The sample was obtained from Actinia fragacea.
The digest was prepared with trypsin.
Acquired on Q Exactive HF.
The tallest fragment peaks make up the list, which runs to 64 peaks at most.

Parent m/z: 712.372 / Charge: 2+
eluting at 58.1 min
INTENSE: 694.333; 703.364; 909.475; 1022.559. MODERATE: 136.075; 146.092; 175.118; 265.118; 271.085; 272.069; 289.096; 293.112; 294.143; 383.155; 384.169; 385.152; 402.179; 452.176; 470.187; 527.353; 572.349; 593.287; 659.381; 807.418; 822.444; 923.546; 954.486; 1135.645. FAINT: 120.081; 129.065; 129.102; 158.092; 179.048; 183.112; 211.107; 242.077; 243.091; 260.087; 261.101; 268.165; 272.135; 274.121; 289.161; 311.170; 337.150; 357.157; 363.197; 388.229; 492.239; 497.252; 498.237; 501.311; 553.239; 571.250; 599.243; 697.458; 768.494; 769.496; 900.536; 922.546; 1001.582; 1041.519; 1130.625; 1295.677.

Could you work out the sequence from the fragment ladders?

Given a precursor m/z of 712.372 and a charge of 2+, the neutral mass equals 1422.729 Da.

Beginning at water plus a proton (19.018), read the y ions from the C-terminus:
y1 175.118: +156.100 = R
y2 289.161: +114.043 = N
y3 388.229: +99.068 = V
y4 501.311: +113.082 = L/I
y5 572.349: +71.038 = A
y6 659.381: +87.032 = S
y7 822.444: +163.063 = Y
y8 909.475: +87.031 = S
y9 1022.559: +113.084 = L/I
y10 1135.645: +113.086 = L/I
y11 1295.677: +160.032 = C(+57.02)
From the last y ion up to MH+: 128.06 = Q

b ladder as read from the N-terminus, with a proton (1.007) as the base:
b2 289.096: +288.089 = a gap, perhaps C(+57.02) + Q
b3 402.179: +113.083 = L/I

Peptide match QC[+57.0215]LLSYSALVNR; calc. mass 1422.729 Da. These steps cannot tell L from I.

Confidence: very high, 99%
Marked peaks: 136.075 imm(Y), 158.092 y1-NH3, 175.118 y1, 261.101 a2, 271.085 b2-H2O, 272.069 b2-NH3, 272.135 y2-NH3, 274.121 internal C[+57.0215]L, 289.096 b2, 289.161 y2, 384.169 b3-H2O, 385.152 b3-NH3, 388.229 y3, 402.179 b3, 497.252 b4-H2O, 498.237 b4-NH3, 501.311 y4, 572.349 y5, 659.381 y6, 703.364 precursor-H2O(2+), 822.444 y7, 909.475 y8, 1022.559 y9, 1135.645 y10, 1295.677 y11